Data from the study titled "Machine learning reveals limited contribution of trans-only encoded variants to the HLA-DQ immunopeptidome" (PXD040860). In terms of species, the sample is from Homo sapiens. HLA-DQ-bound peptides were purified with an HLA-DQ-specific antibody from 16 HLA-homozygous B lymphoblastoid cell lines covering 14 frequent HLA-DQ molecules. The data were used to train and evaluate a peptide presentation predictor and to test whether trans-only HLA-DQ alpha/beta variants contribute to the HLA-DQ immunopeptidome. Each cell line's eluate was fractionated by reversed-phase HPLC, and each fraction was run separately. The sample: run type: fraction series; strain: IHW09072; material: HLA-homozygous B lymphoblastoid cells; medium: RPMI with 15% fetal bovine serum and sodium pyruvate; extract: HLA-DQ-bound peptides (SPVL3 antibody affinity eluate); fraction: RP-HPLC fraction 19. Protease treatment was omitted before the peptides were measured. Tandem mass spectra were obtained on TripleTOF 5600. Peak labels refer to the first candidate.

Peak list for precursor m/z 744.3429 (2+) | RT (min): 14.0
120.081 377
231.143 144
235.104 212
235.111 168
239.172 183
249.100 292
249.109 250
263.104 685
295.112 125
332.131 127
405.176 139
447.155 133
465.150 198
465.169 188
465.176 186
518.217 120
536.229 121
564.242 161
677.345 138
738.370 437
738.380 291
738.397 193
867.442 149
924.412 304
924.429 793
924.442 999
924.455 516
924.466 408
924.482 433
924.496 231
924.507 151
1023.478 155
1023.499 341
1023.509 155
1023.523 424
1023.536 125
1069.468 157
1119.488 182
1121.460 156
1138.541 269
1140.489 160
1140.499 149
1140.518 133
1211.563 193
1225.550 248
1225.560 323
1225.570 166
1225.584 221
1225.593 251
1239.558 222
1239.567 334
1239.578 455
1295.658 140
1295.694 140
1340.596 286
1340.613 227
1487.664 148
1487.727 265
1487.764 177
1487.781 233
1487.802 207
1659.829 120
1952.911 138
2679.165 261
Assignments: {"y2": 249.109, "y6": 738.380, "y8": 924.442, "y9": 1023.509, "y10": 1138.541, "y11": 1225.570, "y12": 1340.596, "b2": 263.104, "b4": 465.169, "b5": 564.242, "b9": 1069.468, "b10": 1140.499, "b11": 1239.567, "b12": 1340.613, "b3-H2O": 332.131, "b4-H2O": 447.155, "a2": 235.111, "a5": 536.229, "a11": 1211.563, "prec": 1487.664, "Imm-F": 120.081}
Shortlist:
#1 FDSDVGEYRAVTE | 0.99
Monoisotopic mass: 1486.6576 Da | Precursor error: +9.2 ppm | Explained intensity: 35% | Measured neutral mass: 1486.671 Da | Order taken from the database: G6-E7, Y8-R9